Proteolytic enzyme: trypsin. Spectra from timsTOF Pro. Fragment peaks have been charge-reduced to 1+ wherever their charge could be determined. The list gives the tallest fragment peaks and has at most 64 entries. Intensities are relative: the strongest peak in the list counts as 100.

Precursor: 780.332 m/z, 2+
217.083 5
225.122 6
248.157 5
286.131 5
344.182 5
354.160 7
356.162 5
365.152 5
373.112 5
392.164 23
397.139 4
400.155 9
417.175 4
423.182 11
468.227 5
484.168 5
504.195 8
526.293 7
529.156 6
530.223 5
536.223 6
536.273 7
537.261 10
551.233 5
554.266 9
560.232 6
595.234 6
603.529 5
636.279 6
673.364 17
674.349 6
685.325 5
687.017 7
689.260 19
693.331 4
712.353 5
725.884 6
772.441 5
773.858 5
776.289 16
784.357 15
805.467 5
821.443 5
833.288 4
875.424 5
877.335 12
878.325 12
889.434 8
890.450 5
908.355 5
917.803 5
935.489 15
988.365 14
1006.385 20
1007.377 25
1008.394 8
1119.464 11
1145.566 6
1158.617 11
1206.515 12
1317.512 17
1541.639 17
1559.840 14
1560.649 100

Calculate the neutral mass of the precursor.
From (m/z − 1.00728) × 2 we get 1558.649 Da.

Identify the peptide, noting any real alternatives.
[-17.0265]-QIESIETSC[+57.0215]HGC[+57.0215]R, very high

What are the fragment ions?
392.16 → y(3)
1006.39 → y(8)
689.26 → y(5)
1317.51 → y(11)-H2O
776.29 → y(6)
784.36 → b(7)
988.37 → y(8)-H2O
877.34 → y(7)
1206.52 → y(10)
423.18 → b(4)-H2O
1119.46 → y(9)
537.26 → b(5)-NH3
536.27 → b(5)-H2O
354.16 → b(3)
595.23 → y(10)-NH3++
225.12 → b(2)
560.23 → y(9)++
551.23 → y(9)-H2O++
344.18 → IET internal

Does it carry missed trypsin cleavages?
There are none.

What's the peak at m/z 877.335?
m/z 877.335: y(7), the last 7 residues (TSCHGCR), charge 1+.

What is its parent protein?
E3 ubiquitin-protein ligase RNF114 (Rnf114, Q9ET26), residues 84 to 96.